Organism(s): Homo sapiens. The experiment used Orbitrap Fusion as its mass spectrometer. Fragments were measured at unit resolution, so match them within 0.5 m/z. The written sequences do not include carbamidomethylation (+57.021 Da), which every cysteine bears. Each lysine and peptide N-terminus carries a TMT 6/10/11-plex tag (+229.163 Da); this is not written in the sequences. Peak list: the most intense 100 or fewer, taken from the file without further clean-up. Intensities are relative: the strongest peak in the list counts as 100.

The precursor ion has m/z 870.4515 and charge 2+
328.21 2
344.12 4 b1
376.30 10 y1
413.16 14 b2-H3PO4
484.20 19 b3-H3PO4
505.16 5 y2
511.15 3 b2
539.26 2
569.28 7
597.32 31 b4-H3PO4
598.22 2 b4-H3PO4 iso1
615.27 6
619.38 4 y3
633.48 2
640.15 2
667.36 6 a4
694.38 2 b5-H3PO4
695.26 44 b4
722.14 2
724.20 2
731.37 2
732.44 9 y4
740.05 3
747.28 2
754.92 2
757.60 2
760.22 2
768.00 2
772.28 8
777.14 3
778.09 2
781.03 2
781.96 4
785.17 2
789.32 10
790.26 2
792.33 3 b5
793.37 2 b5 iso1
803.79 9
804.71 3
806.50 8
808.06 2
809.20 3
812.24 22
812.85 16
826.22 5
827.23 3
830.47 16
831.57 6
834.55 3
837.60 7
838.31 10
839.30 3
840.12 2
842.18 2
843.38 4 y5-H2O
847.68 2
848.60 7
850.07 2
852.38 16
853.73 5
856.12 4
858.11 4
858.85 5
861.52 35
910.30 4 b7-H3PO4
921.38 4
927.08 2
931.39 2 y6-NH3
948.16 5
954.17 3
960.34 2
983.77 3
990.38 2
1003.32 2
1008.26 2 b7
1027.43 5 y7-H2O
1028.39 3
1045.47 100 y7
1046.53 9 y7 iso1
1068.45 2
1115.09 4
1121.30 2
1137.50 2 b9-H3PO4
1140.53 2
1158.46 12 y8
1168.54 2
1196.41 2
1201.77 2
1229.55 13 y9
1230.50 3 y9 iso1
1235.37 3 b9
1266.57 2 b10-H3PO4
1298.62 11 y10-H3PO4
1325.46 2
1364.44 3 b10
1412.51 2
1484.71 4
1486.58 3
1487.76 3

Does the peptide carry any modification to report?
Yes, list phosphorylation on S2.

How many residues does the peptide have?
Residues: 11.

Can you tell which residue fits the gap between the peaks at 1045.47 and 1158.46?
That is a gap of 112.99, so it matches leucine or isoleucine (L/I) (residue mass 113.08).

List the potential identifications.
NS(+79.97)AIPSELNEK - secure

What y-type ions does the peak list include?
y1, y2, y3, y4, y7, y8 and y9.